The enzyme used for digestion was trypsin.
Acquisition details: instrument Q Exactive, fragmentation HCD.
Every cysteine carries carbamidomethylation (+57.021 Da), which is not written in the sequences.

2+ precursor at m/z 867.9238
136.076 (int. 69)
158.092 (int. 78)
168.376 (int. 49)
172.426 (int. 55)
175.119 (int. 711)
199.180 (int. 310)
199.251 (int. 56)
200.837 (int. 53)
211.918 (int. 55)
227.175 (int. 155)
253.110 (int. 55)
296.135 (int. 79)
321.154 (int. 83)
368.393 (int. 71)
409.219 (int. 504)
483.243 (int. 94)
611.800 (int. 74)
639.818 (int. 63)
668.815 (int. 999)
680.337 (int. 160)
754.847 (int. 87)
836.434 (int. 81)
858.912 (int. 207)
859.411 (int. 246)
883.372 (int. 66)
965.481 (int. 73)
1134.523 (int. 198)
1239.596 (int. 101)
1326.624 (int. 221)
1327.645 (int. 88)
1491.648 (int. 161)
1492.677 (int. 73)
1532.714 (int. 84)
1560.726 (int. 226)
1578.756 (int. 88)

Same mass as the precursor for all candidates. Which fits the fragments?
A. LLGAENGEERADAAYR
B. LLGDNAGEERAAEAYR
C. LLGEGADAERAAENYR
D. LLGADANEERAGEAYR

B

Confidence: 99%
Interpreted peaks: 136.076 = immonium Y, 158.092 = y1-NH3, 175.119 = y1, 199.180 = a2, 227.175 = b2, 321.154 = y2-NH3, 409.219 = y3, 483.243 = y8 2+, 611.800 = y11 2+, 668.815 = y12 2+, 680.337 = y6, 754.847 = y14 2+, 836.434 = y7, 858.912 = precursor-H2O 2+, 859.411 = precursor-NH3 2+, 965.481 = y8, 1134.523 = y10-NH3, 1326.624 = b13, 1491.648 = y14-NH3, 1560.726 = b15